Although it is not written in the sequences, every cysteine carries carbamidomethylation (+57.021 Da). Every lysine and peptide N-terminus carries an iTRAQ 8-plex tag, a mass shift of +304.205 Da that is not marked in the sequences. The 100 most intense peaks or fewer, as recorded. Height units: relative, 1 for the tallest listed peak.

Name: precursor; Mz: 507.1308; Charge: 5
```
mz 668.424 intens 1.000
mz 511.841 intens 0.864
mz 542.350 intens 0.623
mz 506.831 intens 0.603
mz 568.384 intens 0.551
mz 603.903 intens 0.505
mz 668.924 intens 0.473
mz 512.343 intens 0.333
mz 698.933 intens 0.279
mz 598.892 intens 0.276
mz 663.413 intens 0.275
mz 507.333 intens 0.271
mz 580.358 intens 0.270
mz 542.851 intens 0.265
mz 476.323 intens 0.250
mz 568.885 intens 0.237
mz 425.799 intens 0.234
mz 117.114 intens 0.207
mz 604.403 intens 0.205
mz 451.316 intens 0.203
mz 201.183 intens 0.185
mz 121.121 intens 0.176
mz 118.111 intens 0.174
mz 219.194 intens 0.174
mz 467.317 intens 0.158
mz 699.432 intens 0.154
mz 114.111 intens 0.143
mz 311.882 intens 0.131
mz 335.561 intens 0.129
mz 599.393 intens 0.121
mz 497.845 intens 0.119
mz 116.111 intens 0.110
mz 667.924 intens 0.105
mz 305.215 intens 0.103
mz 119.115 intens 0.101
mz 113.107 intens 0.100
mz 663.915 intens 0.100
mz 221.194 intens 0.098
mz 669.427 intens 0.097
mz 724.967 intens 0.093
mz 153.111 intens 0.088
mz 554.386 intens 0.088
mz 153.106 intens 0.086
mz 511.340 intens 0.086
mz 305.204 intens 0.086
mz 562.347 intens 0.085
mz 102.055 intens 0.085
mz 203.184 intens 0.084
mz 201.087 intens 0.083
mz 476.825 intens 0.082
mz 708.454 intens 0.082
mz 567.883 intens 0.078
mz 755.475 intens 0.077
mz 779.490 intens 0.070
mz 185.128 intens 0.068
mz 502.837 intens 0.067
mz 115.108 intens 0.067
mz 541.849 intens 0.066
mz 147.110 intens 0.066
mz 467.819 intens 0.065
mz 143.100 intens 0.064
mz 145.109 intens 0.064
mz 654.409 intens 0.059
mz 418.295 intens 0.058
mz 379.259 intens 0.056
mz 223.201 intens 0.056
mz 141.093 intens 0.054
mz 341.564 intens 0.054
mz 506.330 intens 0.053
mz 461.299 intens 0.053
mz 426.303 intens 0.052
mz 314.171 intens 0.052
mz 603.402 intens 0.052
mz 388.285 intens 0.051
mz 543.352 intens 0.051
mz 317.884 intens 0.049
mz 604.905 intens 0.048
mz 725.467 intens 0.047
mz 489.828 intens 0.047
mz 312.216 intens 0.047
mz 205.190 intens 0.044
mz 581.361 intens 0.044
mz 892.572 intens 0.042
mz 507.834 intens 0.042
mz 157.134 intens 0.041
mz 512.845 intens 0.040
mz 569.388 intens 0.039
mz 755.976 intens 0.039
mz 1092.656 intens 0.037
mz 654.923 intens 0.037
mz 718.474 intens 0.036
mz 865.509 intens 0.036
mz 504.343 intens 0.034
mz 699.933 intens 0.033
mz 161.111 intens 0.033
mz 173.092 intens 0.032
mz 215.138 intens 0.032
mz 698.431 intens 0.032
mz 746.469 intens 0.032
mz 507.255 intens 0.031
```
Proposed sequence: LKTALAEIAKEK
Probability: 0.99
Calculated mass: 2530.6133 Da
Precursor error: +1.7 ppm
Measured neutral mass: 2530.618 Da
Fragment ions: b7++ 668.424, b4++ 511.841, y4++ 542.350, b5++ 568.384, b6++ 603.903, b7++ isotope 668.924, b4++ isotope 512.343, y7++ 698.933, y5++ 598.892, y6++ 663.413, y2+ 580.358, y4++ isotope 542.851, b3++ 476.323, b5++ isotope 568.885, b2++ 425.799, reporter ion 117.114, b6++ isotope 604.403, y1+ 451.316, reporter ion 121.121, reporter ion 118.111, b3-H2O++ 467.317, y7++ isotope 699.432, reporter ion 114.111, y5++ isotope 599.393, reporter ion 116.111, tag ion 305.215, reporter ion 119.115, reporter ion 113.107, y6++ isotope 663.915, b7++ 2nd isotope 669.427, b8++ 724.967, y2-H2O+ 562.347, E immonium 102.055, AE internal 201.087, b3++ isotope 476.825, y8++ 755.475, AL internal 185.128, b4-H2O++ 502.837, reporter ion 115.108, b3-H2O++ isotope 467.819, y6-H2O++ 654.409, b1+ 418.295, b2++ isotope 426.303, LAE internal 314.171, y4++ 2nd isotope 543.352, b6++ 2nd isotope 604.905, b8++ isotope 725.467, y2+ isotope 581.361, AL-CO internal 157.134, b4++ 2nd isotope 512.845, b5++ 2nd isotope 569.388, y8++ isotope 755.976, KTAL internal 718.474, AK internal 504.343, y7++ 2nd isotope 699.933, TA internal 173.092, y8-H2O++ 746.469

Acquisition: The sample derives from Phaeodactylum tricornutum. The instrument was LTQ Orbitrap Velos.